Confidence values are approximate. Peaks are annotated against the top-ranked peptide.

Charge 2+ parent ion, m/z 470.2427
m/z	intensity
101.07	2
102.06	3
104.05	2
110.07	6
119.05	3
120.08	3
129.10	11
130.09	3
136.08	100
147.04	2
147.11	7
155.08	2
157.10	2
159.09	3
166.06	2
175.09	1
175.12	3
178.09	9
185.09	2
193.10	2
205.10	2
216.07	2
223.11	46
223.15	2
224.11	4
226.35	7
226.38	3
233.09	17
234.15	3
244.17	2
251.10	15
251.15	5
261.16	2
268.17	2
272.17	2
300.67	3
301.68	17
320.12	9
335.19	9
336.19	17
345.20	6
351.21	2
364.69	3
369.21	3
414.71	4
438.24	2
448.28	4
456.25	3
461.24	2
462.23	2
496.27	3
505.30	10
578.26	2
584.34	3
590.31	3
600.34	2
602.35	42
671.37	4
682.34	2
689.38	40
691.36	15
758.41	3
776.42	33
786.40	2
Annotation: 136.08 -> immonium Y | 223.11 -> a2 | 602.35 -> y6 | 689.38 -> y7 | 776.42 -> y8 | 301.68 -> y6++ | 336.19 -> y7-H2O++ | 233.09 -> b2-H2O | 251.10 -> b2 | 129.10 -> y1-H2O | 505.30 -> y5 | 335.19 -> y3 | 320.12 -> b3-H2O | 147.11 -> y1 | 345.20 -> y7++ | 671.37 -> y7-H2O | 448.28 -> y4 | 234.15 -> y2 | 758.41 -> y8-H2O | 456.25 -> internal PGLTS | 130.09 -> y1-NH3 | 584.34 -> y6-H2O | 369.21 -> internal PGLT | 157.10 -> internal SP-CO | 268.17 -> internal PGL | 155.08 -> internal PG | 185.09 -> internal SP | 461.24 -> precursor-H2O++
Match: YSSPGLTSK
How sure: 99%
Molecular formula: C41H66N10O15
Mass error: -0.1 ppm
Matched intensity: 79%
Bond coverage: 8 of 8
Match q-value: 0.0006
Protein match: Target of rapamycin complex 2 subunit MAPKAP1 (MAPKAP1, Q9BPZ7)
Position in protein: 268-276
Protein's organism: Homo sapiens
Order not fixed by the main ion series: none

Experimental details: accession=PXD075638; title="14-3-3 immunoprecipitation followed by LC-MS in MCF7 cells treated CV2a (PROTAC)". The sample was obtained from Homo sapiens. The study tests whether a molecular glue-based PROTAC (CV2a), linking a 14-3-3/ERα stabilizer to a VHL ligand, stabilizes the 14-3-3/ERα complex in cells. MCF7 cells were treated with vehicle (DMSO) or 10 µM CV2a for 6 or 24 h, and endogenous 14-3-3 was immunoprecipitated and its interactors were profiled by label-free LC-MS/MS. Recorded for this sample: strain: MCF7; material: cells; extract: pan-14-3-3 immunoprecipitation. The proteins underwent trypsin digestion. For these measurements the instrument was Orbitrap Exploris 480 and fragmentation was done by HCD.